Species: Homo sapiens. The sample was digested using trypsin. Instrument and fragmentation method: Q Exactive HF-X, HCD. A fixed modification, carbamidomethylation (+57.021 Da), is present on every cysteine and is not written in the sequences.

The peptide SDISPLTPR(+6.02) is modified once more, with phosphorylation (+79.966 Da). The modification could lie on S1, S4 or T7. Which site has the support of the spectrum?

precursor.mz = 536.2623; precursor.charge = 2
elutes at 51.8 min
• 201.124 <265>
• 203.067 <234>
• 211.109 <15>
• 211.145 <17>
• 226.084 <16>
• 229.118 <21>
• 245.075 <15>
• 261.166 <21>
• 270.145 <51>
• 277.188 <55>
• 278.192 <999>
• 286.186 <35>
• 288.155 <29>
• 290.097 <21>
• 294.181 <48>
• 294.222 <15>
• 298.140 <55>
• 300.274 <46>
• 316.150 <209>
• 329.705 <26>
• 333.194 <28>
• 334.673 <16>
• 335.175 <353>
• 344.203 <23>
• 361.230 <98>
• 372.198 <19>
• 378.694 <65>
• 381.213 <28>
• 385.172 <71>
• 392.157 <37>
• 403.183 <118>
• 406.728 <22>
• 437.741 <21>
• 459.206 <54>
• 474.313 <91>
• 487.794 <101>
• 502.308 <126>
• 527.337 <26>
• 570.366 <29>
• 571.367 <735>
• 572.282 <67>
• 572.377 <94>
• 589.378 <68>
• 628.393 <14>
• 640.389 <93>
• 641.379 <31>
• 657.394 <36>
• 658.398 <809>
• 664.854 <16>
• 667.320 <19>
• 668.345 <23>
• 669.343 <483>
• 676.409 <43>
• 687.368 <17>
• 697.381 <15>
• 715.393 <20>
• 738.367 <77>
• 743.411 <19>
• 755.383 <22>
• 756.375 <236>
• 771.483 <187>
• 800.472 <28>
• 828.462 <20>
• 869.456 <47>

Looking at y5^2+ at 335.175, b4 at 403.183 and y5 at 669.343, the match is with T7, not with S4. Putting the modification on T7 matches y5^2+ at 335.175, y5 at 669.343 and y6 at 756.375; putting it on S1 does not. The site is T7, that is, SDISPLT(+79.97)PR(+6.02).

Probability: 99%
Peak annotations: 201.124 [internal-IS], 203.067 [b2], 211.145 [internal-PL], 229.118 [internal-DI], 261.166 [y2-NH3], 278.192 [y2], 286.186 [y5-H3PO4^2+], 288.155 [a3], 298.140 [b3-H2O], 316.150 [b3], 329.705 [y6-H3PO4^2+], 335.175 [y5^2+], 361.230 [y3-H3PO4], 378.694 [y6^2+], 385.172 [b4-H2O], 392.157 [internal-PLT(+79.97)], 403.183 [b4], 459.206 [y3], 474.313 [y4-H3PO4], 571.367 [y5-H3PO4], 658.398 [y6-H3PO4], 669.343 [y5], 738.367 [y6-H2O], 756.375 [y6], 771.483 [y7-H3PO4], 869.456 [y7]